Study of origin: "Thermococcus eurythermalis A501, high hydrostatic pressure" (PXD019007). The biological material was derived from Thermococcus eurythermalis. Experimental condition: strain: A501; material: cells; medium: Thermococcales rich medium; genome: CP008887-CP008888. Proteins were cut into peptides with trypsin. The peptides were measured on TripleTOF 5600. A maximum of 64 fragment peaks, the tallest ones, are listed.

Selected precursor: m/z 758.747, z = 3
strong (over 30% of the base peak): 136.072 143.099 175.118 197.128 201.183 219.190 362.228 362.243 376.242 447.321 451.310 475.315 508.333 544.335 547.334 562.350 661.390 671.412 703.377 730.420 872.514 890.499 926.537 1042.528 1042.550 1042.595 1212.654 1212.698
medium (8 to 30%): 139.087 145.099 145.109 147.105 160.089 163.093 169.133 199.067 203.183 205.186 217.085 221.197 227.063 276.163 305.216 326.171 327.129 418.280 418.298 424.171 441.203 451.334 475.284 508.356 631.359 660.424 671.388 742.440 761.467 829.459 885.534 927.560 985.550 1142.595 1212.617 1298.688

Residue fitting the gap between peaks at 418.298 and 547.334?
Delta = 129.036; match: glutamate (E) (residue mass 129.043).

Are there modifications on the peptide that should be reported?
Yes, report an iTRAQ 8-plex tag on the N-terminus and an iTRAQ 8-plex tag on K15.

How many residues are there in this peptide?
Residues: 15.

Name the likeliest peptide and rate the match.
(itraq8)-IELTEPVEDTTAYGK(itraq8) (prob. 0.99)

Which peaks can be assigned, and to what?
int. EPV (326.17); b1 (418.30); y1 (451.31); y2 (508.33); b2 (547.33); b3 (660.42); y3 (671.41); y4 (742.44); b4 (761.47); b5-H2O (872.51); b5 (890.50); y6-H2O (926.54); y7-NH3 (1042.53)

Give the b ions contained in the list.
b1, b2, b3, b4 and b5.

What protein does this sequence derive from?
FAD-dependent oxidoreductase (TEU_02865, A0A097QSA6), residues 312 to 326.

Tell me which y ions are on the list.
y1, y2, y3 and y4.

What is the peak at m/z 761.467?
The ion b4 accounts for m/z 761.467: the first 4 residues (IELT), charge 1+.